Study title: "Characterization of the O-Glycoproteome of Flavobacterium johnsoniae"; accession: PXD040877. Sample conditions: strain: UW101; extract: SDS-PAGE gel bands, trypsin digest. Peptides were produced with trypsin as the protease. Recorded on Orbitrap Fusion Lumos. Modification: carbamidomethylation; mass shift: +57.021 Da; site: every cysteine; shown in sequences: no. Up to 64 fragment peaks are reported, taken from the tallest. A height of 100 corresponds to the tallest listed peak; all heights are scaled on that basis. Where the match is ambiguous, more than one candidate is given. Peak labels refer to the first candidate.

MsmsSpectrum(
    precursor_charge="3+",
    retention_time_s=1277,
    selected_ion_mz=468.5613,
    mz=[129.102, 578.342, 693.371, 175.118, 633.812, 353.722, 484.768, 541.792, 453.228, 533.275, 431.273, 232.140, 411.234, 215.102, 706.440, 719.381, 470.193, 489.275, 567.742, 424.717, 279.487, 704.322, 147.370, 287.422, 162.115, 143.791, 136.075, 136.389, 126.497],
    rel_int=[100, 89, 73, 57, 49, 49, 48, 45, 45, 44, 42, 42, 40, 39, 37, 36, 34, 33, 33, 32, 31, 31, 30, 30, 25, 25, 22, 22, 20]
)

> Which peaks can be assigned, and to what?
175.12 (y1); 353.72 (y5²⁺); 411.23 (y6²⁺); 431.27 (y3); 484.77 (y7²⁺); 533.28 (y8-NH3²⁺); 541.79 (y8²⁺); 578.34 (y4); 706.44 (y5)

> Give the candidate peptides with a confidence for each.
  M[+15.9949]SSNFDKFQKR [99%]

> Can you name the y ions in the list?
y1, y3, y4, y5, y6, y7 and y8.

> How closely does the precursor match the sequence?
Calculation gives m/z 468.5627, hence an error of -3.0 ppm.